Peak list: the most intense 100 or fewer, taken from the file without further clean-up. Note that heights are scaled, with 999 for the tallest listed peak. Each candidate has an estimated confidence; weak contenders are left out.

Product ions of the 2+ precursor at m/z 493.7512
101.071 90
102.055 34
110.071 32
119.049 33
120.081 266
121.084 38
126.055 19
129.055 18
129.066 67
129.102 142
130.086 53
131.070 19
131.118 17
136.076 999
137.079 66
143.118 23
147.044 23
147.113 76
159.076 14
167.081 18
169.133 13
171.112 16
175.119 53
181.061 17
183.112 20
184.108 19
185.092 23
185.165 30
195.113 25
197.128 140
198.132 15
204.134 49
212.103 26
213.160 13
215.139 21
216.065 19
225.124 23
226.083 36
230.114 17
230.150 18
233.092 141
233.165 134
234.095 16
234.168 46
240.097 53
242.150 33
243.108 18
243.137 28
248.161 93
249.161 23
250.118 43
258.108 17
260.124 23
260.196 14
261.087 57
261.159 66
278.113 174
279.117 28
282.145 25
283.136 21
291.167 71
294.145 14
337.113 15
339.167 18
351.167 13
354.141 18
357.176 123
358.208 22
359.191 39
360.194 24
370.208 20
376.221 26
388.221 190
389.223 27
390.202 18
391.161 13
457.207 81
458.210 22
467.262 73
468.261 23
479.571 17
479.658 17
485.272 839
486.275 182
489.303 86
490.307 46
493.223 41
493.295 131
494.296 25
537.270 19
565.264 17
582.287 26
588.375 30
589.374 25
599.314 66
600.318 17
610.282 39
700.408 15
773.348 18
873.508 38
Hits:
* [Gln->pyro-Glu]-QIYNPPSGK - near certain
Mods: cyclisation to pyroglutamate on the N-terminus; Formula: C45H67N11O14; Monoisotopic mass: 985.4869 Da; Bonds covered: 7 of 8; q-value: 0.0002; Protein match: Apoptosis inhibitor 5 (API5, Q9BZZ5); Species: Homo sapiens
Peak assignments: immonium Y at 136.08; y5 at 485.27; y4 at 388.22; y5 iso1 at 486.28; YN internal at 278.11; y1-H2O at 129.10; a2 at 197.13; immonium Q at 101.07; y1 at 147.11; y5-H2O at 467.26; y3 at 291.17; y6 at 599.31; immonium Y iso1 at 137.08; y1-NH3 at 130.09; y2 at 204.13; YN-CO internal at 250.12; y5²⁺ at 243.14; YN internal iso1 at 279.12; y4 iso1 at 389.22; NP internal at 212.10; y6-NH3 at 582.29; PPS internal at 282.15; PP internal at 195.11; b2 at 225.12; y5-H2O iso1 at 468.26; PS internal at 185.09; y4-H2O at 370.21; NP-CO internal at 184.11; PS-H2O internal at 167.08; PPSG internal at 339.17; y6 iso1 at 600.32; a2 iso1 at 198.13
Apparently also in the isolation window: FLEQQNQVLQTK/3 at m/z 492.60, with y2 at 248.16; b2 at 261.16; y3 at 376.22; b3 at 390.20; y4 at 489.30; y5 at 588.38

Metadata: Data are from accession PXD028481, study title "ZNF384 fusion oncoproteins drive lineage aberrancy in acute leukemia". The sample comes from Homo sapiens. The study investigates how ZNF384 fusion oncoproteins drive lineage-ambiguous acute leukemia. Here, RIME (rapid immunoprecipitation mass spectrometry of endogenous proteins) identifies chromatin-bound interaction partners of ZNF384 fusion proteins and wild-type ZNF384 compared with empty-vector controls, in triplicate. Conditions of this sample: extract: RIME chromatin immunoprecipitation. For digestion, trypsin was used. Instrument: Q Exactive; fragmentation: HCD.